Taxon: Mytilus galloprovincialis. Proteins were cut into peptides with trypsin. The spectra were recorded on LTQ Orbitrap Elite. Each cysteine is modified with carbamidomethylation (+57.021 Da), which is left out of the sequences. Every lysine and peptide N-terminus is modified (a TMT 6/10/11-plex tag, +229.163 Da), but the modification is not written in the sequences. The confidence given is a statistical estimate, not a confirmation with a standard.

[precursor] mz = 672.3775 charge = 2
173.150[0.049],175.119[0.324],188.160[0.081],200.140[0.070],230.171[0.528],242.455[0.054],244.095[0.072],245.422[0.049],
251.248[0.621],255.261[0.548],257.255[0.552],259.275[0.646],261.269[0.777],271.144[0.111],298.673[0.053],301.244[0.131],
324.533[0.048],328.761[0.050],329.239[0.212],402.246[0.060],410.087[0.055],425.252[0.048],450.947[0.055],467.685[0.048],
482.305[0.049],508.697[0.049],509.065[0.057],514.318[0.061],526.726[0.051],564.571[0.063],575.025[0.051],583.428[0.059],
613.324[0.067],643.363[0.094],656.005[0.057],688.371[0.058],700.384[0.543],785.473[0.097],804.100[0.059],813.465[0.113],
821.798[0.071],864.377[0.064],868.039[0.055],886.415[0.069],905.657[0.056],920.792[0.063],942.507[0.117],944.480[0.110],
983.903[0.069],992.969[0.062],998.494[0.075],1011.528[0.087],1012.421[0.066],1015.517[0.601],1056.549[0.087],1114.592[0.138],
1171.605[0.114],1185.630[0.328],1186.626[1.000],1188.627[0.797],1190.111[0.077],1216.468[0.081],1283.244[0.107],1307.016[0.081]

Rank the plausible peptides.
VANEGIENIR
Confidence in the match: confident, 99%
Other possibilities: n/a

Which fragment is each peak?
1015.517  y(9)
700.384  b(5)
230.171  intact tag
175.119  y(1)
329.239  b(1)
301.244  a(1)
942.507  b(7)
813.465  b(6)
944.480  y(8)
785.473  a(6)
643.363  b(4)
1056.549  b(8)
998.494  y(9)-NH3
514.318  b(3)
402.246  y(3)

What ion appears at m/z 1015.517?
m/z 1015.517 is due to y(9), that is, the last 9 residues (ANEGIENIR), charge 1+.

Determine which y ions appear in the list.
y1, y3, y8 and y9.

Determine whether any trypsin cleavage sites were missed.
No missed sites.